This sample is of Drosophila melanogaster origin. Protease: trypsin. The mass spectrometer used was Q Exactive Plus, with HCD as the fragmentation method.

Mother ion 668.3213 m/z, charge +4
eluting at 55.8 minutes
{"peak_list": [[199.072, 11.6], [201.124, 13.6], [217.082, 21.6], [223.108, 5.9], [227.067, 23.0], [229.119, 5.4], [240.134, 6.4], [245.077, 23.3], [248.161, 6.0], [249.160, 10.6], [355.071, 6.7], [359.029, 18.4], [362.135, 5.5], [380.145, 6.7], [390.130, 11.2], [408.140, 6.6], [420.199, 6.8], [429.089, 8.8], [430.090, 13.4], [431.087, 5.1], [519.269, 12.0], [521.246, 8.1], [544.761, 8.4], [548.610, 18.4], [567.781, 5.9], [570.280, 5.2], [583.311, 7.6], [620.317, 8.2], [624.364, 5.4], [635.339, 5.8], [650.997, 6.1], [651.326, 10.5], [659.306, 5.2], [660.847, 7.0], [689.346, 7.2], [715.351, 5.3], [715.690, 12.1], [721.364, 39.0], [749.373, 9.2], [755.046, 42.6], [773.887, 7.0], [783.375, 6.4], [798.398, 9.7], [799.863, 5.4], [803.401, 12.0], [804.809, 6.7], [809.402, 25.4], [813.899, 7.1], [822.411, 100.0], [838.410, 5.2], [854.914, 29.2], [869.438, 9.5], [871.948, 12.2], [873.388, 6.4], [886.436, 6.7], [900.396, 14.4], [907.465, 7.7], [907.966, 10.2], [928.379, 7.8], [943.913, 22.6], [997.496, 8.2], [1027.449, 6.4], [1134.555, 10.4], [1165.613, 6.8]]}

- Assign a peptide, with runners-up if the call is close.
  [Acetyl]-DSYTPNHAVPGQQVHQAYTSQATK
Match probability: 85%

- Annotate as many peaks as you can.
  217.082 a2; 227.067 b2-H2O; 245.077 b2; 248.161 y2; 380.145 a3; 390.130 b3-H2O; 408.140 b3; 420.199 int PNHA; 519.269 int PNHAV; 548.610 y15^3; 567.781 y10^2; 635.339 y6; 650.997 y18^3; 651.326 y18^3 isotope; 721.364 y20^3; 755.046 y21^3; 773.887 y14^2; 798.398 y7; 809.402 y22^3; 813.899 y15-NH3^2; 822.411 y15^2; 838.410 y23^3; 869.438 y8; 871.948 y16^2; 907.465 y17^2; 907.966 y17^2 isotope; 928.379 b8; 997.496 y9; 1027.449 b9; 1134.555 y10

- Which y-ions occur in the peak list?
  y2, y6, y7, y8, y9, y10, y14, y15, y16, y17, y18, y20, y21, y22 and y23.

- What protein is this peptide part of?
  Paxillin (Pax, Q9BPQ9), residues 229 to 252; number of other genes with the same peptide: 1.

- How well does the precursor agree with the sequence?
  The m/z should be 668.3190 in theory, so the error is +3.4 ppm.